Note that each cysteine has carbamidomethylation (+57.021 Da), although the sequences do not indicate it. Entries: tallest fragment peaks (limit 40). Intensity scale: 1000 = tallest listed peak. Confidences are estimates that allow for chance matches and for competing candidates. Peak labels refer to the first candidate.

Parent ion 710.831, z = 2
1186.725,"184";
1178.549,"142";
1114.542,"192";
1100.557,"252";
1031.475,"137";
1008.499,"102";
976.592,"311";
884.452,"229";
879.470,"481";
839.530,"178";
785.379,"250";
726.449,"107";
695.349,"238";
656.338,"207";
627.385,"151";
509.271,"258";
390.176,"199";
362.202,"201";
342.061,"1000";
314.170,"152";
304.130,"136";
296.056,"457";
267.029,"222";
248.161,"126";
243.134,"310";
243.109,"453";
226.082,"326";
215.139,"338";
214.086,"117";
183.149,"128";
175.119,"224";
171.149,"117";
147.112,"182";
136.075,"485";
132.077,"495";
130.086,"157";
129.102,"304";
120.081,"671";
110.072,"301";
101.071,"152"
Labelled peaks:
ion	m/z
Imm-Q	101.071
Imm-F	120.081
y1-18	129.102
y1-17	130.086
y1	147.112
b2-17	226.082
b2	243.109
y2	248.161
y3	362.202
b3	390.176
y4	509.271
y5	656.338
y6	785.379
y7	884.452
y8	1031.475
y9	1178.549
Proposed peptide: NQFM(+15.99)VEFFNTK, 99%
PTMs: oxidation on M4 | Explained intensity: 37% | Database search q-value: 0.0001 | Organism: Danio rerio | Residues the ladder does not order: N1-Q2

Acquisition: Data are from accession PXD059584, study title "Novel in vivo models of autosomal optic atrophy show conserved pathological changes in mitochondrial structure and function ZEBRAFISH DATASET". Sample from Danio rerio. Proteins were cut into peptides with trypsin. Spectra from Q Exactive. These are deconvoluted peaks, so an ion of higher charge, the precursor included, can appear at its 1+ m/z.